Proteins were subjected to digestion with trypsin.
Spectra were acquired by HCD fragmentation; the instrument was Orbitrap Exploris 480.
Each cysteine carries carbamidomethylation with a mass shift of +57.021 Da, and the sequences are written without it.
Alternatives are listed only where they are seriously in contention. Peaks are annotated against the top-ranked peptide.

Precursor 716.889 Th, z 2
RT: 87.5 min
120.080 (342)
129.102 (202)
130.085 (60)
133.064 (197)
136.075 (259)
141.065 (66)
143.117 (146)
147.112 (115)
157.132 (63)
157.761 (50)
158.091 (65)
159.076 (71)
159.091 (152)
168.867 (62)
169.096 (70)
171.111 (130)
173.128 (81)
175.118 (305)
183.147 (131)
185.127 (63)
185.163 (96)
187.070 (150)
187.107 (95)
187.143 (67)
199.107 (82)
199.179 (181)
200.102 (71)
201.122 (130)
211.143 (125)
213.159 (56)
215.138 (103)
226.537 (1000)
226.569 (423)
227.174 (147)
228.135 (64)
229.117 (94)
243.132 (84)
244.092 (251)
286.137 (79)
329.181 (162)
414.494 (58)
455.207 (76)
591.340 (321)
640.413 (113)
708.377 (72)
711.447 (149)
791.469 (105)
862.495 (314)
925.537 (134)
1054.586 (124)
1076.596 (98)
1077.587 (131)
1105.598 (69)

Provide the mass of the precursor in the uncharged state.
1431.763 Da, calculated as (m/z − 1.00728) × 2.

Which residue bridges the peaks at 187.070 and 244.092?
A gap of 57.022 fits glycine (G), residue mass 57.021.

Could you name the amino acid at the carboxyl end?
Lysine (K)

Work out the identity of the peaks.
120.080: immonium F; 591.340: y5; 862.495: y8; 244.092: b3; 129.102: y1-H2O; 187.070: b2; 147.112: y1; 791.469: y7; 1076.596: y10; 286.137: int(GLD); 708.377: prec-NH3++; 159.076: a2; 130.085: y1-NH3

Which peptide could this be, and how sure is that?
1. GEGLDVASLPFSLK (prob. 0.99)

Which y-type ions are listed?
y1, y5, y7, y8 and y10.

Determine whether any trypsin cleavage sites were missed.
No missed sites.

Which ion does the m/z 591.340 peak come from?
The signal at m/z 591.340 corresponds to y5, namely the last 5 residues (PFSLK), charge 1+.